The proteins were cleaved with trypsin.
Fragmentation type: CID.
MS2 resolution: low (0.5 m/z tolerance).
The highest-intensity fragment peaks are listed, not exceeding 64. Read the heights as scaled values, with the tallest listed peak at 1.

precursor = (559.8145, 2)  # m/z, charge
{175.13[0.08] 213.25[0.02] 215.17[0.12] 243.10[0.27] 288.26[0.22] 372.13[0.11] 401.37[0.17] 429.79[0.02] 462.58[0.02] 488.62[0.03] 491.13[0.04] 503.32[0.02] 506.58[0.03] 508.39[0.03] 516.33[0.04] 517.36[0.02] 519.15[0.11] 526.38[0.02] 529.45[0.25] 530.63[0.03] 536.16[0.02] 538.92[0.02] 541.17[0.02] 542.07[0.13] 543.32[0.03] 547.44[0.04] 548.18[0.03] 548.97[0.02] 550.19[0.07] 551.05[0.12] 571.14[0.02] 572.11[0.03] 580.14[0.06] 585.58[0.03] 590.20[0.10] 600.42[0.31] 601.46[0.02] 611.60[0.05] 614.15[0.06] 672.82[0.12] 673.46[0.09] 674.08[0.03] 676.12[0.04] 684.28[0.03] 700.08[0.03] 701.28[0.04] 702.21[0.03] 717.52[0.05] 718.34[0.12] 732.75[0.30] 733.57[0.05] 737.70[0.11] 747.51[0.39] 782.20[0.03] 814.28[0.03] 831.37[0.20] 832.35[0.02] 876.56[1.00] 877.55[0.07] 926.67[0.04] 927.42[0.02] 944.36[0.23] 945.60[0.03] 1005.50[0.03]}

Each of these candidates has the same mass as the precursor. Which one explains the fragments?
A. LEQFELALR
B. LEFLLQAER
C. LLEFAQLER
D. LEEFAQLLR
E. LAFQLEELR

The answer is D.

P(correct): 0.99
Peak annotations: 175.13 is y1, 215.17 is a2, 243.10 is b2, 288.26 is y2, 372.13 is b3, 401.37 is y3, 519.15 is b4, 529.45 is y4, 530.63 is y4 M+1, 551.05 is prec-H2O++, 590.20 is b5, 600.42 is y5, 601.46 is y5 M+1, 701.28 is b6-NH3, 718.34 is b6, 747.51 is y6, 831.37 is b7, 832.35 is b7 M+1, 876.56 is y7, 877.55 is y7 M+1, 944.36 is b8, 1005.50 is y8